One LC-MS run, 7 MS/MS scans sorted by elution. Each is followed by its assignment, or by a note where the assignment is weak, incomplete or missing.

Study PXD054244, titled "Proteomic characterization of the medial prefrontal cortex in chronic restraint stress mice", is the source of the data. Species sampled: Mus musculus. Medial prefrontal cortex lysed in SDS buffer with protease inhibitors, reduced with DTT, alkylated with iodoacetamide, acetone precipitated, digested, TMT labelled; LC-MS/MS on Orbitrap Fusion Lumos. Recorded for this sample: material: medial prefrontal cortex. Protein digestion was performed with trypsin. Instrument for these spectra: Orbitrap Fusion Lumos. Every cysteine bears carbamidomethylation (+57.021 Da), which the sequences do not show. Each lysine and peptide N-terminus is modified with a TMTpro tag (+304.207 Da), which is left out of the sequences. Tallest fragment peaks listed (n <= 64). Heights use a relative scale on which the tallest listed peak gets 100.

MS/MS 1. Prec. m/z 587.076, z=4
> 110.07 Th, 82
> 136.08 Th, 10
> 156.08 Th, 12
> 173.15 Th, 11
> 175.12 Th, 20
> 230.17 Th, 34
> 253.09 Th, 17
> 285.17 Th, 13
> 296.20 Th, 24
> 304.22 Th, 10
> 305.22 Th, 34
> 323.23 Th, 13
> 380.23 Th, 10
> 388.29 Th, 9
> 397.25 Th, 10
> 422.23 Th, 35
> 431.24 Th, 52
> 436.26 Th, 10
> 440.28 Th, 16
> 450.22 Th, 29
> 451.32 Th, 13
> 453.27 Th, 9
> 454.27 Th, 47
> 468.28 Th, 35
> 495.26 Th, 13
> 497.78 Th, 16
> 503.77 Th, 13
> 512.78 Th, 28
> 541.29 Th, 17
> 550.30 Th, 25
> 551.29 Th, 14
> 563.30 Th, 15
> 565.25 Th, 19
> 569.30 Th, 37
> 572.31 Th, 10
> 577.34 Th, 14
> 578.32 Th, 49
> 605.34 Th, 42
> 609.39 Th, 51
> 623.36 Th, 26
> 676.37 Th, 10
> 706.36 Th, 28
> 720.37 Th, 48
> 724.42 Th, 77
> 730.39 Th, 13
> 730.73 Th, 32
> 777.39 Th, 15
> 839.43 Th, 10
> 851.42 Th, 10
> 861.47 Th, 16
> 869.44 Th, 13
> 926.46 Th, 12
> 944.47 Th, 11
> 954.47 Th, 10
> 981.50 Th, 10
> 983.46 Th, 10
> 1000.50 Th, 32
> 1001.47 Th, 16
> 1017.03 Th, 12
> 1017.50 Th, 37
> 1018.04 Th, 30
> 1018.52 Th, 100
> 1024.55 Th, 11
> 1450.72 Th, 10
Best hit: GKTPEDDEEEKR
Chance of being right: 30%
Other candidates: none in contention
Precursor neutral mass: 2344.275 Da
Ions assigned: y1+ = 175.12, y2++ = 304.22, y5++ = 497.78, y9+ = 1450.72, b7++ = 676.37, cleaved tag = 305.22

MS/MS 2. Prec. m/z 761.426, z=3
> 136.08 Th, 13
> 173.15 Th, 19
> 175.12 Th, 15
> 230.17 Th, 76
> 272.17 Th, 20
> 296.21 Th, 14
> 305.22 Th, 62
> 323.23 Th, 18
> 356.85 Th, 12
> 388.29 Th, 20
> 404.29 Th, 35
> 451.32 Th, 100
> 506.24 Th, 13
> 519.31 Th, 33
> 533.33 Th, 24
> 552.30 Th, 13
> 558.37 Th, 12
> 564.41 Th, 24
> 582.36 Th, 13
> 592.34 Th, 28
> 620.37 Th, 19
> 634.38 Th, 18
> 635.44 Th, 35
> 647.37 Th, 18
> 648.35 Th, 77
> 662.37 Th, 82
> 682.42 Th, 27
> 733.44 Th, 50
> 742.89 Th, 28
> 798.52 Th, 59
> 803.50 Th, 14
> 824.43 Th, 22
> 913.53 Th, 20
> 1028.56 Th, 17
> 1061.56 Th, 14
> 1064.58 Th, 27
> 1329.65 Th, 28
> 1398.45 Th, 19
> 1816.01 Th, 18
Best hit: unidentified
Precursor neutral mass: 2281.256 Da

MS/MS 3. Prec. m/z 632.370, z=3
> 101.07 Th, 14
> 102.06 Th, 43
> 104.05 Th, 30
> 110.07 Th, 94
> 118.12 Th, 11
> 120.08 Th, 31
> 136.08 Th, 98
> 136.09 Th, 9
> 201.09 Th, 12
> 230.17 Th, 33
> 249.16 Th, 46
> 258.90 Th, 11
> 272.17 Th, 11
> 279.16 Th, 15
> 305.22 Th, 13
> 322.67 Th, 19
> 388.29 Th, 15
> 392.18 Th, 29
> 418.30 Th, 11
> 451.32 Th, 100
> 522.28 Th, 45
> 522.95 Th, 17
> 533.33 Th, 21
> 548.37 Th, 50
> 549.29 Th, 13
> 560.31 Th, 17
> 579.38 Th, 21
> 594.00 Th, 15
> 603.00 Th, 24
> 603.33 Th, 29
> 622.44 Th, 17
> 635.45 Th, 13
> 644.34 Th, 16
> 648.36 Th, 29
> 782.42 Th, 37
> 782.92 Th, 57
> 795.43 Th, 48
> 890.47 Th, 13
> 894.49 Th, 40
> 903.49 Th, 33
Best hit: EDVFVHQTAIK
Chance of being right: 75%
Other candidates: none in contention
Precursor neutral mass: 1894.088 Da
Ions assigned: y1+ = 451.32, y3+ = 635.45, b2+ = 549.29, b3+ = 648.36, b4+ = 795.43, b5+ = 894.49, imm. Q = 101.07, imm. E = 102.06, imm. H = 110.07, imm. F = 120.08, cleaved tag = 305.22

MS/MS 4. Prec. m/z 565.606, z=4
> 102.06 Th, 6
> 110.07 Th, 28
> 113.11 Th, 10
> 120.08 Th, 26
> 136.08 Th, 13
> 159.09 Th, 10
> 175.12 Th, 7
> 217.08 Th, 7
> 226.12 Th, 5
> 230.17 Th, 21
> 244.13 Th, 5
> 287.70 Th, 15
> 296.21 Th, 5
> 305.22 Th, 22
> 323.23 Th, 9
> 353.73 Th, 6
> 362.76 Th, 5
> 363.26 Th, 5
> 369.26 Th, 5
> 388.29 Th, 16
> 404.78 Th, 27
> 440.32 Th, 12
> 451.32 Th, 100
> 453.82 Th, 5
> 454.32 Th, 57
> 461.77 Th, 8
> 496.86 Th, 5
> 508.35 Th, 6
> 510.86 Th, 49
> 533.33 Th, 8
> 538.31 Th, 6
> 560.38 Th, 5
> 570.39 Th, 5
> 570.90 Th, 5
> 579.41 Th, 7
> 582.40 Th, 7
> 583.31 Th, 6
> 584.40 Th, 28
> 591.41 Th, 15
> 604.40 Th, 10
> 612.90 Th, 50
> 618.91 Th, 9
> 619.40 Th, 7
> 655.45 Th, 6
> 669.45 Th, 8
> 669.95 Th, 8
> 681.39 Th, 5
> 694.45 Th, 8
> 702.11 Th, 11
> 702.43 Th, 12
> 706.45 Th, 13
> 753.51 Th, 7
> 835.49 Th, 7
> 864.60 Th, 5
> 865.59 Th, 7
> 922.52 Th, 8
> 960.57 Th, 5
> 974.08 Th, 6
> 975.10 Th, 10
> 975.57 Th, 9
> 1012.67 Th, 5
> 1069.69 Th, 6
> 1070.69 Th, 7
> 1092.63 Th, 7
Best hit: not identified
Precursor neutral mass: 2258.395 Da

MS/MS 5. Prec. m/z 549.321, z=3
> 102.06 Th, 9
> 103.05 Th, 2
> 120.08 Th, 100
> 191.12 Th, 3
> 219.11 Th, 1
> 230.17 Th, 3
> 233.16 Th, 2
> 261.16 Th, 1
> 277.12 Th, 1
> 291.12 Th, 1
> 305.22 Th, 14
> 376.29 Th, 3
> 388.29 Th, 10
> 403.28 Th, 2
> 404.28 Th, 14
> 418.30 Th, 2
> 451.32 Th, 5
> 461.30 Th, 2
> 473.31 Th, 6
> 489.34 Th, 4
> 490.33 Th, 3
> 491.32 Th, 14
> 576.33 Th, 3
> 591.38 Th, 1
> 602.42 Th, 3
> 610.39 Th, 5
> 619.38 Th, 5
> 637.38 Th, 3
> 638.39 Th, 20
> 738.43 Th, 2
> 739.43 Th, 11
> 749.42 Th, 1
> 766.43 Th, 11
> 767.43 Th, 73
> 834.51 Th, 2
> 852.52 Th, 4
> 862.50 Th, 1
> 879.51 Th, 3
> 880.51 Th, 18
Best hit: not identified
Precursor neutral mass: 1644.941 Da

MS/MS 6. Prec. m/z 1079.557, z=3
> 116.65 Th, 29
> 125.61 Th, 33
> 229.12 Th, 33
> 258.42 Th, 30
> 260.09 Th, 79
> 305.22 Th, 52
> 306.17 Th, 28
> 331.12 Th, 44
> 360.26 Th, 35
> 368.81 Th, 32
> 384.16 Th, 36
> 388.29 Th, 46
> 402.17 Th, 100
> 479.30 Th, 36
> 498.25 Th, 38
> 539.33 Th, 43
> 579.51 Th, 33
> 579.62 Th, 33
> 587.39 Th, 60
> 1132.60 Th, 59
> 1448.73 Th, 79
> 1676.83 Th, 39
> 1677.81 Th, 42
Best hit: none found
Precursor neutral mass: 3235.649 Da

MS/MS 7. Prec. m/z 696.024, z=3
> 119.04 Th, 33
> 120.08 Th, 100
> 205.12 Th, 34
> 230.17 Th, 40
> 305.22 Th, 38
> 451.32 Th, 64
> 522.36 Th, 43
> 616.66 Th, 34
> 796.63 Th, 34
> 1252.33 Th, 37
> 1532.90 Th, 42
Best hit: unknown
Precursor neutral mass: 2085.050 Da